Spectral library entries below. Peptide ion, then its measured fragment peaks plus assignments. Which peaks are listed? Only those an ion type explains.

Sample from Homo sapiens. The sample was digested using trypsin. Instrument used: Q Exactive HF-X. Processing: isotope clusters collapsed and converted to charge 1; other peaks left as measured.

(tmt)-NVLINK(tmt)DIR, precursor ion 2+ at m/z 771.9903
[112.087, 1%] [R-NH3 immonium]
[158.093, 1%] [y1-NH3]
[175.119, 17%] [y1]
[230.171, 30%] [intact tag]
[271.177, 3%] [y2-NH3]
[288.204, 72%] [y2]
[316.219, 4%] [a1]
[344.214, 17%] [b1]
[386.205, 1%] [y3-NH3]
[403.231, 1%] [y3]
[415.288, 7%] [a2]
[443.283, 12%] [b2]
[528.372, 1%] [a3]
[556.367, 12%] [b3]
[587.337, 2%] [int. NK(tmt)D]
[669.451, 5%] [b4]
[700.420, 2%] [int. INK(tmt)D]
[760.490, 1%] [y4]
[762.988, 2%] [parent-H2O(2+)]
[783.495, 3%] [b5]
[857.507, 3%] [y5-NH3]
[874.533, 3%] [y5]
[987.618, 4%] [y6]
[1083.679, 2%] [y7-NH3]
[1100.705, 6%] [y7]
[1140.754, 2%] [b6]
[1199.771, 6%] [y8]
[1238.755, 2%] [b7-NH3]
[1255.780, 35%] [b7]
[1368.865, 2%] [b8]
[1542.978, 100%] [parent]
Estimated confidence: secure, 99%